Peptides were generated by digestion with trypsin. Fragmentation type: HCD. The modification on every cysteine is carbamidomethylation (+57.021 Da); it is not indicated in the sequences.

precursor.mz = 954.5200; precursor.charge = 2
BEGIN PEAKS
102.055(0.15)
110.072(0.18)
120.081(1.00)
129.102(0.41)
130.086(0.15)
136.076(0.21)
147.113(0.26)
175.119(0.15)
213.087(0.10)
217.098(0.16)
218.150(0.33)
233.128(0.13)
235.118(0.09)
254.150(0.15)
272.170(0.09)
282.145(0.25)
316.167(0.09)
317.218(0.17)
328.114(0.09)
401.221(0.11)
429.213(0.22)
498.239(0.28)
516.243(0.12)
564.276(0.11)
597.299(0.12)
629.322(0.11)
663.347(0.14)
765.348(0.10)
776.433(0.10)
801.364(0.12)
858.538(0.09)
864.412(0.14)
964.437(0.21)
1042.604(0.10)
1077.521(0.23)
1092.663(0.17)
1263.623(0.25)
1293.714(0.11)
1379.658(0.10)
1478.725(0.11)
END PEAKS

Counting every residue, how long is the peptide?
The peptide has 18 residues.

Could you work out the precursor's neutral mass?
Evaluating 2 × (m/z − 1.00728) gives 1907.025 Da.

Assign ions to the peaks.
102.055 imm E, 110.072 imm H, 120.081 imm F, 129.102 y1-18, 130.086 y1-17, 147.113 y1, 218.150 y2, 235.118 int(PH), 254.150 a3, 282.145 b3, 317.218 y3, 401.221 a4, 429.213 b4, 498.239 b5-18, 516.243 b5, 564.276 int(PHSEI), 597.299 b6-18, 663.347 int(PHSEIV), 858.538 y8, 1293.714 y12, 1379.658 b13, 1478.725 b14

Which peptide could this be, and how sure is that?
* [Gln->pyro-Glu]-QAVFSVSNPHSEIVLVAK	99%

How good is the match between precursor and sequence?
Expected m/z 954.5149; deviation +5.3 ppm.

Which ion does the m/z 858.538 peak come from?
m/z 858.538 represents y8, namely the last 8 residues (SEIVLVAK), charge 1+.